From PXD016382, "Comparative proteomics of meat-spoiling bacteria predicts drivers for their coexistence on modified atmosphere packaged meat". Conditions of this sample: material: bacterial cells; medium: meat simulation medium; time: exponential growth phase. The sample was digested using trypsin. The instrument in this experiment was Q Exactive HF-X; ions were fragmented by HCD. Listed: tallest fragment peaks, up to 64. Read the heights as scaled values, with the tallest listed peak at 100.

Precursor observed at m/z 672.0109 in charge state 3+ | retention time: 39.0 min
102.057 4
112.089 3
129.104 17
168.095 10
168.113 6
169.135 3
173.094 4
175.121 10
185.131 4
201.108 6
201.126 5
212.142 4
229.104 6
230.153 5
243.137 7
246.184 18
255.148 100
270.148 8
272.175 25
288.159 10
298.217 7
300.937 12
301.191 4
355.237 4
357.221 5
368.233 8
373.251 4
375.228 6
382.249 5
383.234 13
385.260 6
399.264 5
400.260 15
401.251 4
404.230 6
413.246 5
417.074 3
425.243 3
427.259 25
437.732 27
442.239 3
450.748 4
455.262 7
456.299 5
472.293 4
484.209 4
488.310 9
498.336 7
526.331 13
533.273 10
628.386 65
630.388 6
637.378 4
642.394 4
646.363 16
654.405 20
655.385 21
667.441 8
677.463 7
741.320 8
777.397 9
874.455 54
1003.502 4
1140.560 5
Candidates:
- ATKVPVGDDQEPMLEQTR: near certain
Monoisotopic mass: 2012.9837 Da; Error: +13.5 ppm; Intensity explained: 27%; Bonds covered: 11 of 17; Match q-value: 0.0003; Measured neutral mass: 2013.011 Da
Peak labels: 102.057 (Imm-E), 112.089 (Imm-R-NH3), 173.094 (b2), 175.121 (y1), 301.191 (b3), 382.249 (b4-H2O), 383.234 (b4-NH3), 400.260 (b4), 404.230 (y3), 437.732 (y7++), 442.239 (b9++), 484.209 (internal PVGDD), 533.273 (y4), 646.363 (y5), 777.397 (y6), 874.455 (y7), 1003.502 (y8), 1140.560 (b11)